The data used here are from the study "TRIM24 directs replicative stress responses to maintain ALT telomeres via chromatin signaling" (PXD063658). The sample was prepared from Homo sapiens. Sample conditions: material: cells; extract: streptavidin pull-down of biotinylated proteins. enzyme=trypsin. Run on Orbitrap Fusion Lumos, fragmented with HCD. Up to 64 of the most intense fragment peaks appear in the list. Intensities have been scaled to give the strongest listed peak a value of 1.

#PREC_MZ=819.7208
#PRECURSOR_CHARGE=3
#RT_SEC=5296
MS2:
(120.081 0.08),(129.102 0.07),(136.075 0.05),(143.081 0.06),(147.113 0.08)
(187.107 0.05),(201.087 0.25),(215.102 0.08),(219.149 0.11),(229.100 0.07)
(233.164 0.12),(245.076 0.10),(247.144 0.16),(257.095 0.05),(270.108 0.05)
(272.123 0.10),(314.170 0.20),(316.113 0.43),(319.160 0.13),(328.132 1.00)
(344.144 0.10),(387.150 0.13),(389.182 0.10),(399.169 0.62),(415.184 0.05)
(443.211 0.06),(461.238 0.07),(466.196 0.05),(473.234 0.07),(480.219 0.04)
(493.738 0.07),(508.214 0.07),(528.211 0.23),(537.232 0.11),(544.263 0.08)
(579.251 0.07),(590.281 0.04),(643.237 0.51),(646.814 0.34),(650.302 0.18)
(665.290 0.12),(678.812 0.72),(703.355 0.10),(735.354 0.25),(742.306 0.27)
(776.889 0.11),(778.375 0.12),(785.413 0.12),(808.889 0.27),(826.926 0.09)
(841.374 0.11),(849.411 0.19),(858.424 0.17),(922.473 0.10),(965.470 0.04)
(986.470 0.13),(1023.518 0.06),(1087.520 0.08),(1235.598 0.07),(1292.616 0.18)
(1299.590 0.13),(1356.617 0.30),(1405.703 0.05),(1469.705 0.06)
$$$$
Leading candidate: C(pyrocam)LAAEDVVFIGPDTHAIQAM(ox)GDK
Probability: 0.75
Runners-up: another sequence or form (prob. 0.25)
Neutral mass: 2456.141 Da
Matched peaks: 328.132 b3, 678.812 y13 2+, 399.169 b4, 643.237 b6, 316.113 internal AED, 646.814 y13-CH4SO 2+, 1356.617 y13, 742.306 b7, 808.889 y15 2+, 735.354 y14 2+, 201.087 internal AE, 528.211 b5, 314.170 internal DVV, 849.411 y8, 1292.616 y13-CH4SO, 650.302 y12 2+, 858.424 y16 2+, 247.144 internal VF, 387.150 internal AAED, 319.160 y3, 1299.590 y12, 986.470 y9, 785.413 y8-CH4SO, 778.375 y7, 665.290 y6, 776.889 y15-CH4SO 2+, 537.232 y5, 219.149 internal VF-CO, 841.374 b8, 703.355 y14-CH4SO 2+, 245.076 internal ED, 272.123 internal AAE, 922.473 y9-CH4SO, 344.144 internal EDV, 147.113 y1, 120.081 imm. F, 1087.520 y10, 544.263 y10 2+, 215.102 internal DV, 229.100 a2, 461.238 internal DVVF, 129.102 y1-H2O, 1235.598 y12-CH4SO, 473.234 y5-CH4SO, 493.738 y9 2+, 1469.705 y14, 443.211 internal EDVV, 143.081 internal AA, 1023.518 y10-CH4SO, 415.184 internal AEDV, 466.196 y4, 187.107 internal DV-CO, 270.108 internal GPD, 257.095 b2, 1405.703 y14-CH4SO, 965.470 y18 2+